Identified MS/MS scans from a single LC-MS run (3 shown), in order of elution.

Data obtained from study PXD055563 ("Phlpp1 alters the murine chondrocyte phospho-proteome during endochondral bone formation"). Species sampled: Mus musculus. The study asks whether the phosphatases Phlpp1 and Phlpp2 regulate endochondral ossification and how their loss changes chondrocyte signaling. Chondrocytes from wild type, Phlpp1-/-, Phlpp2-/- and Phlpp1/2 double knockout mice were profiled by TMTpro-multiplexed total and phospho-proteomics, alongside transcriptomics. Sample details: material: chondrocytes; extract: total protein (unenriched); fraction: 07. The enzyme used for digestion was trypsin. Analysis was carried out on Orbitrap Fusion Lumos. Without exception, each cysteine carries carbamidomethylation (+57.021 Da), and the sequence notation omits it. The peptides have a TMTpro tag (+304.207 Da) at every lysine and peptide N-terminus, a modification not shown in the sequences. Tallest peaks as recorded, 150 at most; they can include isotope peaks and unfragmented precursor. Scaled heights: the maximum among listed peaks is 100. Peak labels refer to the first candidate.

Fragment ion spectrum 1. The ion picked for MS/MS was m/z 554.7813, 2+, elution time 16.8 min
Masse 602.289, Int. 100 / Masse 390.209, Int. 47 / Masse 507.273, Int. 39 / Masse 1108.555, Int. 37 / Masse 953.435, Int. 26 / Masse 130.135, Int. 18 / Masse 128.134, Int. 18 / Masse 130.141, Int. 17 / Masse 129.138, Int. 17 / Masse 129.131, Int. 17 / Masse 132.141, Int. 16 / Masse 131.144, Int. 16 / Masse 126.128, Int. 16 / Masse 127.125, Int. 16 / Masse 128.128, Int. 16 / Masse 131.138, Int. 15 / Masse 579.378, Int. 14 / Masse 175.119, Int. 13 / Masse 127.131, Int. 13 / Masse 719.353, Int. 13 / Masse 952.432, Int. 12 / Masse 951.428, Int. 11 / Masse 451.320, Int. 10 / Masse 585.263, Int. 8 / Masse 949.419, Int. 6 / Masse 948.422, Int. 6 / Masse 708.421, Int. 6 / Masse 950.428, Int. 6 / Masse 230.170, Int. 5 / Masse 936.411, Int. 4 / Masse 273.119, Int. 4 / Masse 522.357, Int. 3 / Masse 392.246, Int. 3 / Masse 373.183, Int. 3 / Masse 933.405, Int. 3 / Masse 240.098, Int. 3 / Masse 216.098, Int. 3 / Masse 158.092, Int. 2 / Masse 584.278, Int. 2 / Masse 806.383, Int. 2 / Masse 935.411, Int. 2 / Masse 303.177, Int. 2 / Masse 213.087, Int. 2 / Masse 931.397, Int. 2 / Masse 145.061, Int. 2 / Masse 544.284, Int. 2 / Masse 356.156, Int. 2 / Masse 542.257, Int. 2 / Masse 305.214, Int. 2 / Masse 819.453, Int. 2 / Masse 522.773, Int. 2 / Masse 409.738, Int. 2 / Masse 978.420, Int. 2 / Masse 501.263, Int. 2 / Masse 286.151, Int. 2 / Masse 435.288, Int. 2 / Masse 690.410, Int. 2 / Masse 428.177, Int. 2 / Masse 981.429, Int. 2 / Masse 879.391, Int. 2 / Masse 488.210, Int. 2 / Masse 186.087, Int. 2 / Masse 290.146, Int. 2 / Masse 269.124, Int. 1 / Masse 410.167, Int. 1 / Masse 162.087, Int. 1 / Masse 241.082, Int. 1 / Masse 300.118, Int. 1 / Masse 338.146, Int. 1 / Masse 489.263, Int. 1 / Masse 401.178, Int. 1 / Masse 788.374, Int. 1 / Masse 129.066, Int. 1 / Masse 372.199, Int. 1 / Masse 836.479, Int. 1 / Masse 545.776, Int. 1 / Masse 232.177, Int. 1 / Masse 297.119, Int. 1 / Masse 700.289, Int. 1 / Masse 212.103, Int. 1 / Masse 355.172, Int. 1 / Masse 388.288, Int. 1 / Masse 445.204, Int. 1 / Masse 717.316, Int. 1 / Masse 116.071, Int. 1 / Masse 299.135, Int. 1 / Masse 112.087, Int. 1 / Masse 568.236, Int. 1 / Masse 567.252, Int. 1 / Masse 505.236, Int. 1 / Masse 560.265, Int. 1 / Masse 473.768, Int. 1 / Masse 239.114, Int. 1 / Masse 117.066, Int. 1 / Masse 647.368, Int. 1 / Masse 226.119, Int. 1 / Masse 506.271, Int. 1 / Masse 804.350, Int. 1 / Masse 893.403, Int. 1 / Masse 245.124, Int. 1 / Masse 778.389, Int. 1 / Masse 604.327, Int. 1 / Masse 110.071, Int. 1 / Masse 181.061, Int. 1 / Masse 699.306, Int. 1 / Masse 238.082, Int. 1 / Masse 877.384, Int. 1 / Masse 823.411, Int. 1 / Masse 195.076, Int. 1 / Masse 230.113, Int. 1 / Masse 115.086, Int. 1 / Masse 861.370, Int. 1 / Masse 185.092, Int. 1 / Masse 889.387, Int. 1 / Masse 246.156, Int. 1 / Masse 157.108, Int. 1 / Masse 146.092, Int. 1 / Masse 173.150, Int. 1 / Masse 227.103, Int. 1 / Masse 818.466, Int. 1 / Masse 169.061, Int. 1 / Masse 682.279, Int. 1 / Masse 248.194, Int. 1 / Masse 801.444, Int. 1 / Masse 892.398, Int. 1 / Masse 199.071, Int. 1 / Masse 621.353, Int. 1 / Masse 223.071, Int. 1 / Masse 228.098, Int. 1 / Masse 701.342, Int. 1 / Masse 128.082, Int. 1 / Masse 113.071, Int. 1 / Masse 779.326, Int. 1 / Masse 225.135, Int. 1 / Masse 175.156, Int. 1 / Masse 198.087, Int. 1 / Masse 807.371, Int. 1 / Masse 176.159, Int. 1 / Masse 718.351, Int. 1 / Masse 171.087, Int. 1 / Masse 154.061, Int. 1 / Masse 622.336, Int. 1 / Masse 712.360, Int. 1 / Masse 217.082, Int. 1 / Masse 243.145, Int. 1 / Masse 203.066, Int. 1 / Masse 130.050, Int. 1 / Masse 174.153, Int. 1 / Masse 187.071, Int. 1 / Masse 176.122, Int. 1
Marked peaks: y(1) (175.119); y(2) (303.177); y(3) (390.209); y(4) (505.236); y(5) (602.289); y(6) (717.316); b(1) (392.246); b(2) (507.273); b(3) (604.327); b(4) (719.353); b(5) (806.383); y(1)-H2O (157.108); y(1)-NH3 (158.092); y(2)-NH3 (286.151); y(3)-H2O (372.199); y(3)-NH3 (373.183); y(4)-NH3 (488.210); y(5)-H2O (584.278); y(5)-NH3 (585.263); y(6)-H2O (699.306); y(6)-NH3 (700.289); b(2)-H2O (489.263); b(4)-H2O (701.342); b(5)-H2O (788.374); a(5) (778.389); precursor-H2O(2+) (545.776); precursor (1108.555); int. DP-CO (185.092); int. SQ-H2O (198.087); int. DS (203.066); int. DP (213.087); int. SQ (216.098); int. PDS (300.118); int. PDSQ (428.177); imm(R-NH3) (112.087); tag ion (305.214); tag reporter (126.128); tag reporter (127.125); tag reporter (127.131); tag reporter (128.128); tag reporter (128.134); tag reporter (129.131); tag reporter (129.138); tag reporter (130.135); tag reporter (130.141); tag reporter (131.138); tag reporter (131.144); tag reporter (132.141); y(1) M+1 (176.122)
Top hit: SDPDSQR (high)
Elemental formula: C38[13C]7H74N12[15N]2O18; Explained intensity: 72%; Bond coverage: 6 of 6; Protein match: HCLS1-associated protein X-1 (Hax1, O35387); Neutral mass: 1107.548 Da; Order not fixed by the main ion series: none

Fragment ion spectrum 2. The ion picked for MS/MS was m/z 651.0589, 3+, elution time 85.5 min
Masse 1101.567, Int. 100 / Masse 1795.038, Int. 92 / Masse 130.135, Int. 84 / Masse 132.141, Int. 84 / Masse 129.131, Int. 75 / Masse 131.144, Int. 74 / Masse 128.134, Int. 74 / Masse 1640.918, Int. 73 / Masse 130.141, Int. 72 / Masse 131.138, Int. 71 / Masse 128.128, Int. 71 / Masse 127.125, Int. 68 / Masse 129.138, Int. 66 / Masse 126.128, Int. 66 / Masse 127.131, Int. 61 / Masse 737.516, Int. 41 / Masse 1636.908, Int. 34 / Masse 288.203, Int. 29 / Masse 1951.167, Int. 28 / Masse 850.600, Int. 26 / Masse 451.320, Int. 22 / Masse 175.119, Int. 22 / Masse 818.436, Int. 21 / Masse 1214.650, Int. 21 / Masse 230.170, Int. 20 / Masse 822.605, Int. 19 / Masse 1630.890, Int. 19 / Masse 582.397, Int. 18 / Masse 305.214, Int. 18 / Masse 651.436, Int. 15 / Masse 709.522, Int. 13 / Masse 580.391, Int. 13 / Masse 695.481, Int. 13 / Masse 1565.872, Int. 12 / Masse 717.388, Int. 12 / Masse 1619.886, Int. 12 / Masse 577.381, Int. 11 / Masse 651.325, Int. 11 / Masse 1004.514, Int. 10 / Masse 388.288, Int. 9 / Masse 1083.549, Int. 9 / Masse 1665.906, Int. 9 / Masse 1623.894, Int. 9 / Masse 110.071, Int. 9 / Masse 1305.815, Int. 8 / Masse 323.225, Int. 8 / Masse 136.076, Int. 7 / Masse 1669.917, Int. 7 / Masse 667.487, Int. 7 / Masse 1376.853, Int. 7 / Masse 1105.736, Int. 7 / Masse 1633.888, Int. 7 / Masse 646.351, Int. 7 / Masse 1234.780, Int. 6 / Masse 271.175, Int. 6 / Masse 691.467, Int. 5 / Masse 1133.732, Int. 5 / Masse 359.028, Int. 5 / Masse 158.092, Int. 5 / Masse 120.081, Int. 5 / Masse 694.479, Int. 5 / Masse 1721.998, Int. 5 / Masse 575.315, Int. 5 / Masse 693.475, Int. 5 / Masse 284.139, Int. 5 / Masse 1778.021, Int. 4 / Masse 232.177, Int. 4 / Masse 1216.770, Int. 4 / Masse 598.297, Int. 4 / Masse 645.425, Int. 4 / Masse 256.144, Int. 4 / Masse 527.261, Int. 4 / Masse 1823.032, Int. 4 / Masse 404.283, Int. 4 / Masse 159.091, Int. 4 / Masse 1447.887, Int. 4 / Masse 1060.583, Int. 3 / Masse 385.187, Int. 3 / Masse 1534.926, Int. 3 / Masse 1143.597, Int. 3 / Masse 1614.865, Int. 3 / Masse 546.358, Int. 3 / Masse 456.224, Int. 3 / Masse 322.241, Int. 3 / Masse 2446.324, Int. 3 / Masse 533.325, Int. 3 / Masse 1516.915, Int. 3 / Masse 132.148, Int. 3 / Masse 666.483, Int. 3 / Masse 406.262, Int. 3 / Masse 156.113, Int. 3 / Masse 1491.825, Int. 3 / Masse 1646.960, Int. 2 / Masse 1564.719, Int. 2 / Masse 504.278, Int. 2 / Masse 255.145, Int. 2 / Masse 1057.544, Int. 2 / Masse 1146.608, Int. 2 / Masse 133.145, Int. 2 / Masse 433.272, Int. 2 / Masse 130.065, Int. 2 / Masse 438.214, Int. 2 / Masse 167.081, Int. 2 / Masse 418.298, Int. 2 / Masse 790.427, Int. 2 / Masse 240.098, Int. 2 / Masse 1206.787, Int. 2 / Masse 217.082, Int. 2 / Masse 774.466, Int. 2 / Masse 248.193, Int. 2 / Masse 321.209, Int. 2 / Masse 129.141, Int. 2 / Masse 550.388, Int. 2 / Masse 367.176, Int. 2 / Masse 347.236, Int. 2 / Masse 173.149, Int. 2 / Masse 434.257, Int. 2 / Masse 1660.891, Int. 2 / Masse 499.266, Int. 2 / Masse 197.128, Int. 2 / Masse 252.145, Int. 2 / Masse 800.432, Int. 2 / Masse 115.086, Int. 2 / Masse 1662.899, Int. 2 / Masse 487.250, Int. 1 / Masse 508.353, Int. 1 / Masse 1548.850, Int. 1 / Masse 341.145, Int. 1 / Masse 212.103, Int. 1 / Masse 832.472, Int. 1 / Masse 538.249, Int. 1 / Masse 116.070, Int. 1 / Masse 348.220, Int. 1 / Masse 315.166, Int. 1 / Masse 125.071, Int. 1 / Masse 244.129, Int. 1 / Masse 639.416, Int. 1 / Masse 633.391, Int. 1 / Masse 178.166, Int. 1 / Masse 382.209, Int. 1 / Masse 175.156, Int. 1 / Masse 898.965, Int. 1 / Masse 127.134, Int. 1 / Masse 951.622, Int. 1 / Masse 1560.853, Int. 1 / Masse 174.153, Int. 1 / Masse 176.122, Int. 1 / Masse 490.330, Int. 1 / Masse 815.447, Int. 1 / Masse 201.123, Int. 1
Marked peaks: y(1) (175.119); y(2) (288.203); y(4) (504.278); y(5) (575.315); y(6) (646.351); y(7) (717.388); y(8) (818.436); y(9) (1004.514); y(10) (1101.567); y(11) (1214.650); b(1) (737.516); b(2) (850.600); b(4) (1133.732); b(5) (1234.780); b(6) (1305.815); b(7) (1376.853); b(8) (1447.887); b(9) (1534.926); y(1)-NH3 (158.092); y(2)-NH3 (271.175); y(4)-NH3 (487.250); y(4)-NH3(2+) (244.129); y(6)-NH3(2+) (315.166); y(8)-H2O (800.432); y(10)-H2O (1083.549); b(5)-H2O (1216.770); b(9)-H2O (1516.915); a(1) (709.522); a(2) (822.605); a(4) (1105.736); a(5) (1206.787); precursor (1951.167); int. PWT-H2O (367.176); int. PWT (385.187); int. PWTA (456.224); int. PWTAA (527.261); int. PWTAAA (598.297); imm(W) (159.091); tag ion (305.214); tag reporter (126.128); tag reporter (127.125); tag reporter (127.131); tag reporter (127.134); tag reporter (128.128); tag reporter (128.134); tag reporter (129.131); tag reporter (129.138); tag reporter (129.141); tag reporter (130.135); tag reporter (130.141); tag reporter (131.138); tag reporter (131.144); tag reporter (132.141); tag reporter (132.148); tag reporter (133.145); y(1) M+1 (176.122)
Top hit: KIPWTAAASELR (high)
Elemental formula: C77[13C]14H149N19[15N]4O23; Explained intensity: 69%; Bond coverage: 11 of 11; Protein match: SRA stem-loop-interacting RNA-binding protein, mitochondrial (Slirp, Q9D8T7); Neutral mass: 1950.155 Da; Order not fixed by the main ion series: none

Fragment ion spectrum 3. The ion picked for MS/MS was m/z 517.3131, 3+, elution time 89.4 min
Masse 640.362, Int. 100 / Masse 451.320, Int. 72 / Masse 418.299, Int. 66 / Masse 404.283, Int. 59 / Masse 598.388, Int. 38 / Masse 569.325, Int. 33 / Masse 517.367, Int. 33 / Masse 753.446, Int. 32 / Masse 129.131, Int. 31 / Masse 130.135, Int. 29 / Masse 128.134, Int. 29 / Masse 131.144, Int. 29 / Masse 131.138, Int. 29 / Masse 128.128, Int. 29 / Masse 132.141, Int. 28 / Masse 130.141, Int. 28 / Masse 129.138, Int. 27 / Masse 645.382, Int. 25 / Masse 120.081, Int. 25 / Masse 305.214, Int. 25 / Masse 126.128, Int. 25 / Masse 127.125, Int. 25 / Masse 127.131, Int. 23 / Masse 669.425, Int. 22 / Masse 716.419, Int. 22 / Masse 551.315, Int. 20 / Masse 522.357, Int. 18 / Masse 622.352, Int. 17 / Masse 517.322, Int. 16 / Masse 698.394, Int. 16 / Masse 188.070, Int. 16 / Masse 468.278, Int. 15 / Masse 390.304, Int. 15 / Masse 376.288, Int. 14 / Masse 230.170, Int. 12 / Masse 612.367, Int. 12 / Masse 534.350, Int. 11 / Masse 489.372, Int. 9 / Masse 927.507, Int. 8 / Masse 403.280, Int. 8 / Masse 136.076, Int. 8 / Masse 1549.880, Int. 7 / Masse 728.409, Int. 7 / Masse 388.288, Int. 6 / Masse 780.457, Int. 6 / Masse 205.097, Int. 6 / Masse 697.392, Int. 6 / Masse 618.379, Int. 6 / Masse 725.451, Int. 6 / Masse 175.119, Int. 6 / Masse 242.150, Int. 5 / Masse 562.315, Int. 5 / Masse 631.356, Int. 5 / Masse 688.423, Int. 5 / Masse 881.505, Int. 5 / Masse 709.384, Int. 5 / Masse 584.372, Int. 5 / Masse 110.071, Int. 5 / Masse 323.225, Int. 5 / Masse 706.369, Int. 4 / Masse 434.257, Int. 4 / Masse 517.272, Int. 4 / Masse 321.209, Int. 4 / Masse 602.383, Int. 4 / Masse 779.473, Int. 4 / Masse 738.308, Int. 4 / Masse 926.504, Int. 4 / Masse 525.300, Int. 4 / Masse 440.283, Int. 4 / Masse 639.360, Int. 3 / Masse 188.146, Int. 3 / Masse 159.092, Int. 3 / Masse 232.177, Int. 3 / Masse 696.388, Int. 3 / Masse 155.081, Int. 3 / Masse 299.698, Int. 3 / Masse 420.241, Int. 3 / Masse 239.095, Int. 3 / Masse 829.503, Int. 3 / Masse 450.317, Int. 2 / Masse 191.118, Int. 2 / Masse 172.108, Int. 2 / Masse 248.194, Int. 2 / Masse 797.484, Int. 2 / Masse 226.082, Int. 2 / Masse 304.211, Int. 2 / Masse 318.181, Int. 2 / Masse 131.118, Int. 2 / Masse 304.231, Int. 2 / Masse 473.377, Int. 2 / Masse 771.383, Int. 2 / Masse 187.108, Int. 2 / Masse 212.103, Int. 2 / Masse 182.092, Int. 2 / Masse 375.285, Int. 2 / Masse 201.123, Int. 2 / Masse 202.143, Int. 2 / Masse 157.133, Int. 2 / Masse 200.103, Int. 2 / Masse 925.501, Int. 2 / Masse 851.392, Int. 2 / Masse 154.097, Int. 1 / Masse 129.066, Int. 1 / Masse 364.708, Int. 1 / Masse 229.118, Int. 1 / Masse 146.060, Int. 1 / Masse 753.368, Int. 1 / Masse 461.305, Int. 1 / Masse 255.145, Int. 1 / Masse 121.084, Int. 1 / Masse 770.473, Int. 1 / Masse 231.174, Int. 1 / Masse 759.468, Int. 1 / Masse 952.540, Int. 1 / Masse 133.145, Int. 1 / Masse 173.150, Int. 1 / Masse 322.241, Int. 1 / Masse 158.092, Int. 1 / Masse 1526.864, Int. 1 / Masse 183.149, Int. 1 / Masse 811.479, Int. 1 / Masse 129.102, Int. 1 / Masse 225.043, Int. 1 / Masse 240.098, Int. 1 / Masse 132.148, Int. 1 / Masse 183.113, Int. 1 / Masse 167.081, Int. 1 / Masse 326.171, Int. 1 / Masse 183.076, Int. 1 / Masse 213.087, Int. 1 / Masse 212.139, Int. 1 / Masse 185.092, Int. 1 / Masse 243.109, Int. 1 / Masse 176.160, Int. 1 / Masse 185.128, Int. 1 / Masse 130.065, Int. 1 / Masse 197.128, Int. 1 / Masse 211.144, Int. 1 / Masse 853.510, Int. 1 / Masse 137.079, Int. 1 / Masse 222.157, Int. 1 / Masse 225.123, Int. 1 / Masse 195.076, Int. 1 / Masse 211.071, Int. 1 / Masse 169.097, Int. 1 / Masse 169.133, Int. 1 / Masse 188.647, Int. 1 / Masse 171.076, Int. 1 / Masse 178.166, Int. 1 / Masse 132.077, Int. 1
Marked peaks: y(1) (451.320); y(2) (598.388); y(2)(2+) (299.698); y(3) (669.425); y(4) (797.484); b(1) (468.278); b(2) (569.325); b(3) (640.362); b(4) (753.446); b(5) (881.505); b(6) (952.540); y(4)-H2O (779.473); y(4)-NH3 (780.457); b(2)-H2O (551.315); b(3)-H2O (622.352); a(1) (440.283); a(3) (612.367); a(4) (725.451); a(5) (853.510); int. AL-CO (157.133); int. QA-CO (172.108); int. AL (185.128); int. QA (200.103); int. LQ (242.150); imm(F) (120.081); imm(Y) (136.076); tag ion (305.214); tag reporter (126.128); tag reporter (127.125); tag reporter (127.131); tag reporter (128.128); tag reporter (128.134); tag reporter (129.131); tag reporter (129.138); tag reporter (130.135); tag reporter (130.141); tag reporter (131.138); tag reporter (131.144); tag reporter (132.141); tag reporter (132.148); tag reporter (133.145); imm(F) M+1 (121.084); imm(Y) M+1 (137.079)
Top hit: YTALQAFK (high)
Elemental formula: C61[13C]14H118N12[15N]4O18; Explained intensity: 59%; Bond coverage: 7 of 7; Protein match: E3 ubiquitin-protein ligase UBR2 (Ubr2, Q6WKZ8); Neutral mass: 1548.917 Da; Order not fixed by the main ion series: none